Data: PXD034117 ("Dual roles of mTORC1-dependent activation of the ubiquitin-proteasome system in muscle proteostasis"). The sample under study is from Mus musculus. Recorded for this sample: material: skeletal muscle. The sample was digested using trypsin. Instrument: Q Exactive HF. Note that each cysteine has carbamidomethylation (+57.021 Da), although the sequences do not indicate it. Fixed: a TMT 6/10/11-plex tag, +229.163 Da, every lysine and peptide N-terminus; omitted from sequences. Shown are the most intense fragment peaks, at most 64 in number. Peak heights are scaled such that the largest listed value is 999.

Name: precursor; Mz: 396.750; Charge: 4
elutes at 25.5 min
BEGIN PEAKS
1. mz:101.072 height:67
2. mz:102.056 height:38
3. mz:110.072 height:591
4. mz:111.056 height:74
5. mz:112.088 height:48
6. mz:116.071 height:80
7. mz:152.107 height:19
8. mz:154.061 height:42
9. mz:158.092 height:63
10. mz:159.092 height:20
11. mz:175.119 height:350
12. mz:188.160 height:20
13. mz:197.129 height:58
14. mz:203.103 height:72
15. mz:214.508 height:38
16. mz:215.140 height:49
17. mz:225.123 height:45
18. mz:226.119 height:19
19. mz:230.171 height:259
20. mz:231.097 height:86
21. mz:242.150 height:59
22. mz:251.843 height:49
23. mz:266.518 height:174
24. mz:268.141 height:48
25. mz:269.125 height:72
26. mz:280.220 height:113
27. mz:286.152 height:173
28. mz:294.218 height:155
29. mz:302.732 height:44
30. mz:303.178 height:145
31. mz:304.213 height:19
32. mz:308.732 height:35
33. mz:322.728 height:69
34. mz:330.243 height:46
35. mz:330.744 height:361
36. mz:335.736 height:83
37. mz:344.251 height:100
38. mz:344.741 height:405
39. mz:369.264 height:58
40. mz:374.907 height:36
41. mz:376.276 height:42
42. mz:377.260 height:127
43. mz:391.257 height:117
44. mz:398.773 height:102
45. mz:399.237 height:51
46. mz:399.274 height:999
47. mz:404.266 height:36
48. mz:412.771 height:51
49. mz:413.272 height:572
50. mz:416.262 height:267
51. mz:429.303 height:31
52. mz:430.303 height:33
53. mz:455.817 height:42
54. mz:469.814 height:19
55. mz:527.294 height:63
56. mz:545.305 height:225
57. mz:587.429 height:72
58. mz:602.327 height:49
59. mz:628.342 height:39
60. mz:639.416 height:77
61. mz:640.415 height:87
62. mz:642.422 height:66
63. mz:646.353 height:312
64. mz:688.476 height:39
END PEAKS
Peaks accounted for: y1 (175.119), y2 (303.178), y3 (416.262), y4 (545.305), y5 (646.353), b1 (587.429), b1^2 (294.218), b2 (688.476), b2^2 (344.741), b3^2 (413.272), b4^2 (469.814), y1-NH3 (158.092), y2-NH3 (286.152), y3-NH3 (399.237), y4-H2O (527.294), y5-H2O (628.342), b2-H2O^2 (335.736), b3-H2O^2 (404.266), internal LT-H2O (197.129), internal TE-CO (203.103), internal LT (215.140), internal TE (231.097), internal LQ (242.150), immonium Q (101.072), immonium E (102.056), immonium H (110.072), immonium R-NH3 (112.088), intact tag (230.171)
Sequences that fit:
* KTHLTELQR, 90%
Modifications: only the fixed ones | Matched intensity: 56% | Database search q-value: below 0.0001 | Protein: 2-oxoglutarate dehydrogenase complex component E1 (Ogdh, Q60597) | Residues: 1000-1008 | Observed mass: 1582.971 Da